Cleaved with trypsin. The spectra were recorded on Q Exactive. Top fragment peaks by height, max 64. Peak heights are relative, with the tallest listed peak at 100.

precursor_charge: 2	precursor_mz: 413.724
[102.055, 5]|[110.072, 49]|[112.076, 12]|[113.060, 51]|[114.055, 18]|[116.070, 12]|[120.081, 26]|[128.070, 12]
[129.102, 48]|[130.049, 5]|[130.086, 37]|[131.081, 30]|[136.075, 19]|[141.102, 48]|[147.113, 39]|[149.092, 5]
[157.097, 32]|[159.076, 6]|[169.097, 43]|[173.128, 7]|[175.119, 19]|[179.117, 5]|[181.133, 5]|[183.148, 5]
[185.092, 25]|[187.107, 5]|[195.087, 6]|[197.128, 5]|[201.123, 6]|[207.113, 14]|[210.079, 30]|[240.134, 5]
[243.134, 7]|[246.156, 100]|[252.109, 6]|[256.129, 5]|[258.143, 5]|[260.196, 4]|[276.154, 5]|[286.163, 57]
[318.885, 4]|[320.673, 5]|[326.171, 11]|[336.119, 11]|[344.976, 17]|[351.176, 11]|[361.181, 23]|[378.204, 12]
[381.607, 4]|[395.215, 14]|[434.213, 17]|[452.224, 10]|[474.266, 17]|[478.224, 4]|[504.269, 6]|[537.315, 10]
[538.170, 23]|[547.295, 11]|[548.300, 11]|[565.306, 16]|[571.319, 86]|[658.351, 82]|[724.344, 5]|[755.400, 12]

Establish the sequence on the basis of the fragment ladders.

The precursor is at m/z 413.724, its charge is 2+, and its neutral mass is 825.433 Da.

y-ion series, C-terminus onward, starting at 19.018 (water plus a proton):
y1 175.119: +156.101 = R
y2 246.156: +71.037 = A
y3 361.181: +115.025 = D
y4 474.266: +113.085 = L/I
y5 571.319: +97.053 = P
y6 658.351: +87.032 = S
y7 755.400: +97.049 = P
Subtracting the last y ion from MH+: 71.04 = A

Starting from a proton (1.007), the b series reads from the N-terminus:
b2 169.097: +168.090 = tentatively A + P, order unknown
b3 256.129: +87.032 = S

Spectrum assigned to APSPLDAR (calc. 825.434 Da). Telling L from I takes more than these masses.

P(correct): 0.99
Ions assigned:
mz,ion
175.119,y1
246.156,y2
361.181,y3
474.266,y4
571.319,y5
286.163,y5(2+)
658.351,y6
755.400,y7
378.204,y7(2+)
169.097,b2
256.129,b3
320.673,y6-H2O(2+)
141.102,a2
157.097,internal-PS-CO
185.092,internal-PS
326.171,internal-PLD